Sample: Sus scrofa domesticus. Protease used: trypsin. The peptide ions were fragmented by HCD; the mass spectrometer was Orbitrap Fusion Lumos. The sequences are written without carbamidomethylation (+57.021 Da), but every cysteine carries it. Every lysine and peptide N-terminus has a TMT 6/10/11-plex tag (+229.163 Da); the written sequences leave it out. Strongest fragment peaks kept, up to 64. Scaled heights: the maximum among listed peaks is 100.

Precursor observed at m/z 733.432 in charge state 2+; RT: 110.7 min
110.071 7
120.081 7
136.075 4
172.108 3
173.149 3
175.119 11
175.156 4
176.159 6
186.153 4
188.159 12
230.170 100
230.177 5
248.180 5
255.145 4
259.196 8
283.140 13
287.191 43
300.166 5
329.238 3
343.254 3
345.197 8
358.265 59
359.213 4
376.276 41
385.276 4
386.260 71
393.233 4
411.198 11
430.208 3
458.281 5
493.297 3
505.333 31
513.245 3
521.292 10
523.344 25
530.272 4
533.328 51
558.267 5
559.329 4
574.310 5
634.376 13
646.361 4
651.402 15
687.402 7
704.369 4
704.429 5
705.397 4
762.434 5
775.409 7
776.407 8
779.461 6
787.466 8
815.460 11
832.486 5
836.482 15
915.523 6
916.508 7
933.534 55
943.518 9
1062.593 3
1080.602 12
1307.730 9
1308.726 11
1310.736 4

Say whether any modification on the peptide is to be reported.
Nope.

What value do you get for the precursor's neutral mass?
1464.849 Da, where the mass equals 2 times (m/z − 1.00728).

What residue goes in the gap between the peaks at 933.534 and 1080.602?
Observed difference: 147.068. Matching residue: phenylalanine (F). Residue mass: 147.068.

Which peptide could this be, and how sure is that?
  GVFPGQQFK - 99%

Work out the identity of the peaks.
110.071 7 none
120.081 7 imm F
136.075 4 none
172.108 3 none
173.149 3 none
175.119 11 none
175.156 4 none
176.159 6 none
186.153 4 none
188.159 12 none
230.170 100 whole tag
230.177 5 none
248.180 5 none
255.145 4 none
259.196 8 a(1)
283.140 13 internal-PGQ
287.191 43 b(1)
300.166 5 none
329.238 3 none
343.254 3 none
345.197 8 none
358.265 59 a(2)
359.213 4 none
376.276 41 y(1)
385.276 4 none
386.260 71 b(2)
393.233 4 none
411.198 11 internal-PGQQ
430.208 3 internal-FPGQ
458.281 5 none
493.297 3 none
505.333 31 a(3)
513.245 3 none
521.292 10 none
523.344 25 y(2)
530.272 4 none
533.328 51 b(3)
558.267 5 internal-PGQQF
559.329 4 none
574.310 5 none
634.376 13 y(3)-NH3
646.361 4 none
651.402 15 y(3)
687.402 7 b(5)
704.369 4 none
704.429 5 none
705.397 4 none
762.434 5 y(4)-NH3
775.409 7 none
776.407 8 none
779.461 6 y(4)
787.466 8 a(6)
815.460 11 b(6)
832.486 5 none
836.482 15 y(5)
915.523 6 a(7)
916.508 7 y(6)-NH3
933.534 55 y(6)
943.518 9 b(7)
1062.593 3 none
1080.602 12 y(7)
1307.730 9 none
1308.726 11 none
1310.736 4 none

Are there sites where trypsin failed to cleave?
No site was missed.

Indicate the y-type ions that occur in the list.
y1, y2, y3, y4, y5, y6 and y7.

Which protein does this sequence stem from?
1-acylglycerol-3-phosphate O-acyltransferase 3 (AGPAT3, A0A287A835), residues 292 to 300.

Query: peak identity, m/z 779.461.
At m/z 779.461 the ion is y(4), which denotes the last 4 residues (QQFK), charge 1+.